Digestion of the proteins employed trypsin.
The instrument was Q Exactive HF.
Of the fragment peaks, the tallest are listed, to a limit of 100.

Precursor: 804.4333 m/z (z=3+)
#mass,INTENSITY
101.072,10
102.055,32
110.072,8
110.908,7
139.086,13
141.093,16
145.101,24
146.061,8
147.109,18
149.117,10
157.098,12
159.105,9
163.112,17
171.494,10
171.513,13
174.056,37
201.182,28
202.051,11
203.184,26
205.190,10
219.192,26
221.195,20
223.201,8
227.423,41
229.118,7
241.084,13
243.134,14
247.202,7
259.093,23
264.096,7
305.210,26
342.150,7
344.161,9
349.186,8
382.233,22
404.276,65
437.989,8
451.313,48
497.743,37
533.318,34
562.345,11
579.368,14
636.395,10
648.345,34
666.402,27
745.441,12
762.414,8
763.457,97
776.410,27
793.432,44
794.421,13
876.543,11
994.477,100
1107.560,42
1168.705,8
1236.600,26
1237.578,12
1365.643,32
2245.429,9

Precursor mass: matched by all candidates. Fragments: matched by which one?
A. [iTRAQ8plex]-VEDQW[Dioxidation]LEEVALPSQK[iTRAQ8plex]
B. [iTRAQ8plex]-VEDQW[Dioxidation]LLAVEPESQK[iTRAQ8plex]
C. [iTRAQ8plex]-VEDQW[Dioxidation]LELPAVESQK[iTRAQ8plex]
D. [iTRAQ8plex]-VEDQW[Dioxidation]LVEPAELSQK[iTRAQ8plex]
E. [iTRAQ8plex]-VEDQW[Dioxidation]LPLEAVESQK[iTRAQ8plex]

Choice A, [iTRAQ8plex]-VEDQW[Dioxidation]LEEVALPSQK[iTRAQ8plex]. b and y ion matches: 14 for A, 9 for B, 10 for C, 9 for D and 9 for E.

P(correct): 90%
Ions assigned: 101.072 immonium Q, 102.055 immonium E, 229.118 internal EV, 243.134 internal LE, 259.093 internal EE, 305.210 cleaved tag, 382.233 y4^2+, 404.276 b1, 451.313 y1, 533.318 b2, 562.345 y2-NH3, 579.368 y2, 648.345 b3, 666.402 y3, 745.441 y4-H2O, 763.457 y4, 776.410 b4, 876.543 y5, 994.477 b5, 1107.560 b6, 1236.600 b7, 1365.643 b8